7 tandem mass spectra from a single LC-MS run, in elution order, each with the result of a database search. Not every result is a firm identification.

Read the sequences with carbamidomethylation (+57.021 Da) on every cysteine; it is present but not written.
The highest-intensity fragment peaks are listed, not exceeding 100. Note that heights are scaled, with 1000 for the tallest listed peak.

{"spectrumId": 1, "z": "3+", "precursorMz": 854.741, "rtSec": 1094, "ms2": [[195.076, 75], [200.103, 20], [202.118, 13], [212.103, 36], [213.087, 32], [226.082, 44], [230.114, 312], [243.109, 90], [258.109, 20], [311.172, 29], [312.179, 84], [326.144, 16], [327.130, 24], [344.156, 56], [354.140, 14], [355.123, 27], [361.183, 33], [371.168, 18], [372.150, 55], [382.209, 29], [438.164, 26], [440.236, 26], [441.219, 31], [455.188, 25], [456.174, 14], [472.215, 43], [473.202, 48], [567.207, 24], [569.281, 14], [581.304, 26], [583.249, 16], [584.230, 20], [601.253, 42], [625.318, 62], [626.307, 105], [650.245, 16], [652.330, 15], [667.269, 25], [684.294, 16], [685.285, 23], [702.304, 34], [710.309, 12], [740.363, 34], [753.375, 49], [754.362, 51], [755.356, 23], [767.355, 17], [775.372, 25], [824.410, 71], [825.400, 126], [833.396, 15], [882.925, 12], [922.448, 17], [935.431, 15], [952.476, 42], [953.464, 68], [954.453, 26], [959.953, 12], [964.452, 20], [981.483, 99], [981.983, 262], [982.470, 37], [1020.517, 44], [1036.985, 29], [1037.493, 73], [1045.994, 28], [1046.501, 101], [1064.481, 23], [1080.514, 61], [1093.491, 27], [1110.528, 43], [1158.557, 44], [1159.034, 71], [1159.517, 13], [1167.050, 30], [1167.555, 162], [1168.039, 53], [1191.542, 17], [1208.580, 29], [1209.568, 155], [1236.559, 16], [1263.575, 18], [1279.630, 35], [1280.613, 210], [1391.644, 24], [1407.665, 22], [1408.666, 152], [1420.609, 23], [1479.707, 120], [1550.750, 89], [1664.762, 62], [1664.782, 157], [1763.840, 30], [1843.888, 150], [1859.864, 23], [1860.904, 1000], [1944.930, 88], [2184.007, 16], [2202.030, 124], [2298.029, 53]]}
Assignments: 312.18 is y(2), 440.24 is y(3), 625.32 is y(5), 753.38 is y(6), 824.41 is y(7), 952.48 is y(8), 1080.51 is y(9), 1209.57 is y(10), 1280.61 is y(11), 1408.67 is y(12), 1479.71 is y(13), 740.36 is y(13)^2, 1550.75 is y(14), 1664.78 is y(15), 1763.84 is y(16), 1860.90 is y(17), 981.48 is y(18)^2, 1045.99 is y(19)^2, 1167.05 is y(21)^2, 230.11 is b(2), 344.16 is b(3), 472.22 is b(4), 601.25 is b(5), 702.30 is b(6), 935.43 is y(8)-NH3, 1263.58 is y(11)-NH3, 1391.64 is y(12)-NH3, 767.36 is y(14)-NH3^2, 1843.89 is y(17)-NH3, 922.45 is y(17)-NH3^2, 1944.93 is y(18)-NH3, 1036.99 is y(19)-H2O^2, 1037.49 is y(19)-NH3^2, 2202.03 is y(20)-NH3, 212.10 is b(2)-H2O, 213.09 is b(2)-NH3, 326.14 is b(3)-H2O, 327.13 is b(3)-NH3, 455.19 is b(4)-NH3, 583.25 is b(5)-H2O, 584.23 is b(5)-NH3, 684.29 is b(6)-H2O, 685.29 is b(6)-NH3, 202.12 is a(2), 200.10 is int. AQ, 243.11 is int. QN, 258.11 is int. QE, 311.17 is int. PVN, 354.14 is int. NQE-H2O, 371.17 is int. QNQ, 372.15 is int. NQE, 382.21 is int. PVNA, 473.20 is int. NQET, 581.30 is int. PVNAAQ
Shortlist: {"TQNQETPVNAAQAQ[Deamidated]QQAQGQQHR": 0.40, "TQNQETPVNAAQAQQQAQGQ[Deamidated]QHR": 0.15, "TQNQETPVNAAQAQQ[Deamidated]QAQGQQHR": 0.15, "TQNQETPVNAAQAQQQAQGQQ[Deamidated]HR": 0.15}
Observed mass: 2561.201 Da

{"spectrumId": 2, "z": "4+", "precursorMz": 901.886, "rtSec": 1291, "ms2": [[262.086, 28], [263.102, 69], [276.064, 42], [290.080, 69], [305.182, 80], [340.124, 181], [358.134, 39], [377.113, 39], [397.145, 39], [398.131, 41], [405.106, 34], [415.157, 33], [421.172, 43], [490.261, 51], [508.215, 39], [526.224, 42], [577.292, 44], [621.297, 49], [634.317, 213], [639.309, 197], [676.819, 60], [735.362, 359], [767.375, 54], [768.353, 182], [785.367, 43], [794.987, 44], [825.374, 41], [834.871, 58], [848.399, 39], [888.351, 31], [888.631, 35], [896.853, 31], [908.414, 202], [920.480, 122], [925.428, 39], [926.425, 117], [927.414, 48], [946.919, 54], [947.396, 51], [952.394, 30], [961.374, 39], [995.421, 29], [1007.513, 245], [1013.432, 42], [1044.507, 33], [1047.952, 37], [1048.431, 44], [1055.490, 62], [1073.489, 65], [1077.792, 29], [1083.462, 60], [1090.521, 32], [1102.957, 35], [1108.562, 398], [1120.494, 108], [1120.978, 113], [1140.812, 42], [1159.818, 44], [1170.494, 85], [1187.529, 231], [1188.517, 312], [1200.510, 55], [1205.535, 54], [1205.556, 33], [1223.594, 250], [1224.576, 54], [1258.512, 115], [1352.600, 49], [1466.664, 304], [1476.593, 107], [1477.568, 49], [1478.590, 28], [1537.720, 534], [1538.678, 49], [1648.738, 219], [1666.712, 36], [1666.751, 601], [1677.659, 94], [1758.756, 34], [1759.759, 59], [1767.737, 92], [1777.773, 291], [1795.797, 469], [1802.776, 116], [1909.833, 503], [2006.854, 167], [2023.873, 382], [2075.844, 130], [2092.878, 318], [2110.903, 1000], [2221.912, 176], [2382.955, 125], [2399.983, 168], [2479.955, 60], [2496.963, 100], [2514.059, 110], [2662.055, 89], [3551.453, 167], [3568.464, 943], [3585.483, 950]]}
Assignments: 305.18 is y(3), 490.26 is y(5), 577.29 is y(6), 634.32 is y(7), 735.36 is y(8), 920.48 is y(10), 1007.51 is y(11), 1108.56 is y(12), 1223.59 is y(13), 676.82 is y(14)^2, 1466.66 is y(15), 1537.72 is y(16), 1666.75 is y(17), 1795.80 is y(18), 1909.83 is y(19), 2023.87 is y(20), 2110.90 is y(21), 1120.49 is y(22)^2, 2399.98 is y(23), 1200.51 is y(23)^2, 2662.06 is y(25), 358.13 is b(4), 415.16 is b(5), 785.37 is b(8), 1090.52 is b(11), 1205.54 is b(12), 2496.96 is b(23), 1205.56 is y(13)-H2O, 1648.74 is y(17)-H2O, 1777.77 is y(18)-H2O, 946.92 is y(19)-NH3^2, 2006.85 is y(20)-NH3, 2092.88 is y(21)-H2O, 2221.91 is y(22)-H2O, 2382.96 is y(23)-NH3, 340.12 is b(4)-H2O, 397.15 is b(5)-H2O, 398.13 is b(5)-NH3, 526.22 is b(6)-NH3, 639.31 is b(7)-NH3, 767.38 is b(8)-H2O, 768.35 is b(8)-NH3, 825.37 is b(9)-NH3, 925.43 is b(10)-H2O, 926.43 is b(10)-NH3, 1073.49 is b(11)-NH3, 1187.53 is b(12)-H2O, 1188.52 is b(12)-NH3, 1476.59 is b(14)-H2O, 1477.57 is b(14)-NH3, 1677.66 is b(16)-H2O, 896.85 is b(17)-NH3^2, 961.37 is b(18)-NH3^2, 2479.96 is b(23)-NH3, 262.09 is int. CE-CO, 263.10 is int. FD, 276.06 is int. DC, 290.08 is int. CE, 377.11 is int. CES, 405.11 is int. DCE, 421.17 is int. GTFD
Shortlist: {"QGGN[Deamidated]GKIEGTFDCESNNEEANEDTSGKTGSGQGTK": 0.99}
Share of listed intensity explained: 70%
Bonds covered: 24 of 34
Observed mass: 3603.515 Da

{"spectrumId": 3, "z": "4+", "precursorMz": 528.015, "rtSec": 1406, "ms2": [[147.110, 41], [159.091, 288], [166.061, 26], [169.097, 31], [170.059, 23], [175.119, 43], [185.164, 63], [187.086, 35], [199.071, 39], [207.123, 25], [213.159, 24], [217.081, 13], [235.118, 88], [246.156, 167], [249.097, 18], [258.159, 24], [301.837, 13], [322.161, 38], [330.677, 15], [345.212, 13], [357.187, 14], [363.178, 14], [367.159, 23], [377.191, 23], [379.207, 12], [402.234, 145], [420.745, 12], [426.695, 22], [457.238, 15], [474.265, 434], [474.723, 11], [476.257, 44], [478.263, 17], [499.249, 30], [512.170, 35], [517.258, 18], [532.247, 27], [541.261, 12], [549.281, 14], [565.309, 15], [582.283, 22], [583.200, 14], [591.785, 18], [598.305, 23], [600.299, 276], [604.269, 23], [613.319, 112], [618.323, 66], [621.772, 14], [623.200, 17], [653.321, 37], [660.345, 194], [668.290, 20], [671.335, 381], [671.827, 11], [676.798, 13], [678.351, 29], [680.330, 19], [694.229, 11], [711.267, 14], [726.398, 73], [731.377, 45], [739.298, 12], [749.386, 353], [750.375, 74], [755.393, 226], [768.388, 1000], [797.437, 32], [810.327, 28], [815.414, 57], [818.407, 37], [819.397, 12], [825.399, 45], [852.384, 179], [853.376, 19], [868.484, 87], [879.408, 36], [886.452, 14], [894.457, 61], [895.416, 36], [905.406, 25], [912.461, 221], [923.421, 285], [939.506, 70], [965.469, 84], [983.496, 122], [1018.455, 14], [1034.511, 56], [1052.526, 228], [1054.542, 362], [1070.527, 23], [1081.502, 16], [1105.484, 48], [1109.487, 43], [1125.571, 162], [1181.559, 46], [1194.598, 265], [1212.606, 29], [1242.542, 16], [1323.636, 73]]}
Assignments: 147.11 is y(1), 345.21 is y(3), 402.23 is y(4), 499.25 is y(5), 600.30 is y(6), 671.34 is y(7), 768.39 is y(8), 377.19 is b(4), 755.39 is b(8), 868.48 is b(9), 939.51 is b(10), 1054.54 is b(11), 1125.57 is b(12), 1212.61 is b(13), 582.28 is y(6)-H2O, 653.32 is y(7)-H2O, 750.38 is y(8)-H2O, 879.41 is y(9)-H2O, 1194.60 is b(13)-H2O, 1323.64 is b(14)-H2O, 169.10 is int. AP, 199.07 is int. TD[Dehydrated], 207.12 is int. PH-CO, 217.08 is int. SE, 235.12 is int. PH, 363.18 is int. APHG, 367.16 is int. PATD[Dehydrated], 379.21 is int. HGAI, 476.26 is int. PHGAI, 613.32 is int. PHGAIH
Shortlist: {"AAPHGAIHLADASEPATD[Dehydrated]GPTK": 0.45, "AAPHGAIHLADASEPAT[Dehydrated]DGPTK": 0.45}
Observed mass: 2108.031 Da

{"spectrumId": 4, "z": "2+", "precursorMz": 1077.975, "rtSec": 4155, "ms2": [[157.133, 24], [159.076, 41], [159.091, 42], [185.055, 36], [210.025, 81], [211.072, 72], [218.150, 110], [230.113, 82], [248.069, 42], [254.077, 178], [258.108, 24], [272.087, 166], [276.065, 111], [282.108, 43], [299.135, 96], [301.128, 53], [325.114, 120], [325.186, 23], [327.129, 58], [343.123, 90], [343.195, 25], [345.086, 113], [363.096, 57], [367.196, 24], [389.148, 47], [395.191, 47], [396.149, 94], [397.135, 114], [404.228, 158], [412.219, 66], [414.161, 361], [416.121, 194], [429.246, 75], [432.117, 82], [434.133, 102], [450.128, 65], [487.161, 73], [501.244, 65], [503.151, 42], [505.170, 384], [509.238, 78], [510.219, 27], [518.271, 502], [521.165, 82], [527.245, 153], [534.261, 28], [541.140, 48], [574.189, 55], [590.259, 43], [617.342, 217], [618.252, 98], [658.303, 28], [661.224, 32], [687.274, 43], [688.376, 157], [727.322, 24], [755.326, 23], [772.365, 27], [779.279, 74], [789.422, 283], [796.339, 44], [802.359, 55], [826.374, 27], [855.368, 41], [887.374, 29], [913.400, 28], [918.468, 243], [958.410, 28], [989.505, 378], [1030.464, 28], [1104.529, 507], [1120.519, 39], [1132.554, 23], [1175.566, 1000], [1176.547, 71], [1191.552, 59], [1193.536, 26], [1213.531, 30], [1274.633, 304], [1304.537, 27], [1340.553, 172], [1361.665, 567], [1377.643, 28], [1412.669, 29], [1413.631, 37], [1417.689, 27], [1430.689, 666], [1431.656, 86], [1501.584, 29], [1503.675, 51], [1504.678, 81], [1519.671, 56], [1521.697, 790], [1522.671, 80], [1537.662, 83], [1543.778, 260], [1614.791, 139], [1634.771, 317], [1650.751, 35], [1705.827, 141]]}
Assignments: -
Shortlist: unidentified
Observed mass: 2153.935 Da

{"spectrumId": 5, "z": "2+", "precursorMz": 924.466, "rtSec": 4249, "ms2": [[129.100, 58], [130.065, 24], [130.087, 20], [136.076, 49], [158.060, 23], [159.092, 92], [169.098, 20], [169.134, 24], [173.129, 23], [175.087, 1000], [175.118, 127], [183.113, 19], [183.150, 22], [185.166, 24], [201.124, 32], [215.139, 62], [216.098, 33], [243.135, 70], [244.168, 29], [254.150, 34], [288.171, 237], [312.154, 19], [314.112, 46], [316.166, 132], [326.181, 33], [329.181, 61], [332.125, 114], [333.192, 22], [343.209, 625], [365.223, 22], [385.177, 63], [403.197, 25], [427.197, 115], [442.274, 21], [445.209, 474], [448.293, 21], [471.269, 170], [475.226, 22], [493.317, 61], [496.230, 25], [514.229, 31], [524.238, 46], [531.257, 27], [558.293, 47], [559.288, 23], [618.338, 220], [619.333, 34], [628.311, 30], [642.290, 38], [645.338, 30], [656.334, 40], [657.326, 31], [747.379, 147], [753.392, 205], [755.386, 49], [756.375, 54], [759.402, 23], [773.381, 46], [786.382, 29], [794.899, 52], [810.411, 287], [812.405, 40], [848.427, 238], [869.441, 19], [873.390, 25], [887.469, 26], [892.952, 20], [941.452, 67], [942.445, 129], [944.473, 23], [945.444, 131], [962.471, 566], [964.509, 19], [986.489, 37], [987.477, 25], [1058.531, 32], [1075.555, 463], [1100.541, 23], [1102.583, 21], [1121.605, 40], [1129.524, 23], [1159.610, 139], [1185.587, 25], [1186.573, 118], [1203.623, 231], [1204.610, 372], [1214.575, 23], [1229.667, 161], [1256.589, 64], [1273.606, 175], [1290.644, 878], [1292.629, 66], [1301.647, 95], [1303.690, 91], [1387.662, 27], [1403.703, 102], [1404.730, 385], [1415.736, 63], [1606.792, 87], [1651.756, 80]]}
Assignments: 175.12 is y(1), 343.21 is y(3), 471.27 is y(4), 618.34 is y(5), 747.38 is y(6), 848.43 is y(7), 962.47 is y(8), 1075.56 is y(9), 1203.62 is y(10), 1290.64 is y(11), 243.14 is b(2), 445.21 is b(3), 558.29 is b(4), 773.38 is b(6), 326.18 is y(3)-NH3, 945.44 is y(8)-NH3, 1058.53 is y(9)-NH3, 794.90 is y(13)-NH3^2, 427.20 is b(3)-H2O, 869.44 is b(7)-NH3, 215.14 is a(2), 169.10 is int. PA, 173.13 is int. LS-CO, 183.11 is int. LS-H2O, 201.12 is int. LS, 216.10 is int. SQ, 288.17 is int. W[Oxidation]L-CO, 314.11 is int. EW[Oxidation]-H2O, 316.17 is int. W[Oxidation]L, 329.18 is int. LSQ, 332.13 is int. EW[Oxidation], 403.20 is int. W[Oxidation]LS, 531.26 is int. W[Oxidation]LSQ, 159.09 is immonium W
Shortlist: {"IEW[Oxidation]LSQLNTEFQPAR": 0.90}
Share of listed intensity explained: 52%
Bonds covered: 12 of 14
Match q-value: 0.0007
Observed mass: 1846.917 Da

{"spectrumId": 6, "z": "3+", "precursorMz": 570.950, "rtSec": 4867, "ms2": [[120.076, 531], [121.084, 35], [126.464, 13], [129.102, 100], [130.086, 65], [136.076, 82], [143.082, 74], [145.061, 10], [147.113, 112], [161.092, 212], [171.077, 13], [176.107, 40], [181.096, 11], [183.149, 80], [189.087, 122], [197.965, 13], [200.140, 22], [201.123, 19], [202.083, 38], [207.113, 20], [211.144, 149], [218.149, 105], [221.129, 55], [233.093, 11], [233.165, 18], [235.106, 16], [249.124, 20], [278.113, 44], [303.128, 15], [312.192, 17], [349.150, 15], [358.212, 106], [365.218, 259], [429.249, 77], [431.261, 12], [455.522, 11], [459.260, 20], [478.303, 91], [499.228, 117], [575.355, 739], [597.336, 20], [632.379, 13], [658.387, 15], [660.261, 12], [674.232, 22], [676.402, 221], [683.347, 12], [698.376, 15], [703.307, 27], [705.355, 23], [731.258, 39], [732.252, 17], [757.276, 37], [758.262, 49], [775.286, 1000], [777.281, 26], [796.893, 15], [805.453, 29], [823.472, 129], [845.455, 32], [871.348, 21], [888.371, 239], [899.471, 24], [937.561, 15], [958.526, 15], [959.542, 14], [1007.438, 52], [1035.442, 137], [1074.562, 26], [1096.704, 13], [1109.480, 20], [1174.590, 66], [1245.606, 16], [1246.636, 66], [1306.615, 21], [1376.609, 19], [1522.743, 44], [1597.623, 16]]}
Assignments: 147.11 is y(1), 218.15 is y(2), 365.22 is y(3), 478.30 is y(4), 575.36 is y(5), 676.40 is y(6), 823.47 is y(7), 1522.74 is y(13), 189.09 is b(2), 303.13 is b(3), 775.29 is b(7), 888.37 is b(8), 1035.44 is b(9), 129.10 is y(1)-H2O, 130.09 is y(1)-NH3, 200.14 is y(2)-H2O, 201.12 is y(2)-NH3, 658.39 is y(6)-H2O, 805.45 is y(7)-H2O, 796.89 is y(14)-NH3^2, 171.08 is b(2)-H2O, 757.28 is b(7)-H2O, 758.26 is b(7)-NH3, 871.35 is b(8)-NH3, 161.09 is a(2), 1007.44 is a(9), 183.15 is int. PL-CO, 202.08 is int. SN, 207.11 is int. YA-CO, 211.14 is int. PL, 221.13 is int. FT-CO, 235.11 is int. YA, 249.12 is int. FT, 278.11 is int. NY, 312.19 is int. TPL, 349.15 is int. NYA, 358.21 is int. PLF, 429.25 is int. PLFA, 459.26 is int. IFTP, 136.08 is immonium Y
Shortlist: {"TSNYATDIFTPLFAK and a sodium ion in place of a proton (+21.982 Da), position not fixed by the fragments": 0.90}
Observed mass: 1709.828 Da

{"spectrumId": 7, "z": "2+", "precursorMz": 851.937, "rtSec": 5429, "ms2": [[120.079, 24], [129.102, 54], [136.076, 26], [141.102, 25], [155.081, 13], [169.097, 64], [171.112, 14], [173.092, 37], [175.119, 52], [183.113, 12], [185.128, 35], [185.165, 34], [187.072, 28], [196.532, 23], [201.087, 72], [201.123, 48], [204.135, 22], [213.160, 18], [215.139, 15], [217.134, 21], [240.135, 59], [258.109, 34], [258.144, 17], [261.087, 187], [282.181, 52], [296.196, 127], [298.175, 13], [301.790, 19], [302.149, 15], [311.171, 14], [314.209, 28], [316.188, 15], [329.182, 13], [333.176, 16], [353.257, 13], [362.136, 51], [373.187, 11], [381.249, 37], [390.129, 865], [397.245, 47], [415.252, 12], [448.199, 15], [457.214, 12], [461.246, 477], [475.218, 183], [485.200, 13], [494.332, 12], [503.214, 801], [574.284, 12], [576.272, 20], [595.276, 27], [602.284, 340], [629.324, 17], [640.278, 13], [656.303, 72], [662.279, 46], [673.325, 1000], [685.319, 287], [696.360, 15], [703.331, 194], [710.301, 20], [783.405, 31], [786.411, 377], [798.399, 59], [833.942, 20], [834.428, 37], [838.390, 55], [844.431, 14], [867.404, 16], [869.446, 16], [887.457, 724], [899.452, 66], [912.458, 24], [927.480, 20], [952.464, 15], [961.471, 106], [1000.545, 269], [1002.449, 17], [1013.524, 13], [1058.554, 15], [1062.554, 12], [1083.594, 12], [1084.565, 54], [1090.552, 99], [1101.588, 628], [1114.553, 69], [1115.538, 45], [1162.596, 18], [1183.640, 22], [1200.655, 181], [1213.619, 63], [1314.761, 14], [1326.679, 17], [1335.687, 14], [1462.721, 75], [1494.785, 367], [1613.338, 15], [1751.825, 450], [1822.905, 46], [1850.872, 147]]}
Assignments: 175.12 is y(1), 461.25 is y(4), 576.27 is y(5), 673.33 is y(6), 786.41 is y(7), 887.46 is y(8), 1000.55 is y(9), 1101.59 is y(10), 1200.66 is y(11), 261.09 is b(2), 390.13 is b(3), 503.21 is b(4), 602.28 is b(5), 703.33 is b(6), 656.30 is y(6)-NH3, 869.45 is y(8)-H2O, 1084.57 is y(10)-NH3, 1183.64 is y(11)-NH3, 485.20 is b(4)-H2O, 685.32 is b(6)-H2O, 798.40 is b(7)-H2O, 899.45 is b(8)-H2O, 1013.52 is b(9)-NH3, 362.14 is a(3), 475.22 is a(4), 574.28 is a(5), 183.11 is int. VT-H2O, 185.17 is int. IV-CO, 201.12 is int. VT, 213.16 is int. IV, 215.14 is int. TL, 296.20 is int. IVT-H2O, 298.18 is int. TLT-H2O, 314.21 is int. IVT, 316.19 is int. TLT, 415.25 is int. VTLT, 136.08 is immonium Y
Shortlist: {"YN[Ammonia-loss]EIVTLTLPDGTQR": 0.70}
Observed mass: 1701.859 Da

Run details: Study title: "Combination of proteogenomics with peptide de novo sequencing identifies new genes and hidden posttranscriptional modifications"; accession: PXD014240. The sample under study is from Sordaria macrospora. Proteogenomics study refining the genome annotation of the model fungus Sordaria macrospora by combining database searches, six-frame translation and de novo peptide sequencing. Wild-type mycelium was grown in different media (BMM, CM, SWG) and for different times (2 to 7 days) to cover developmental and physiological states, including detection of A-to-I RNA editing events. Cleaved with trypsin.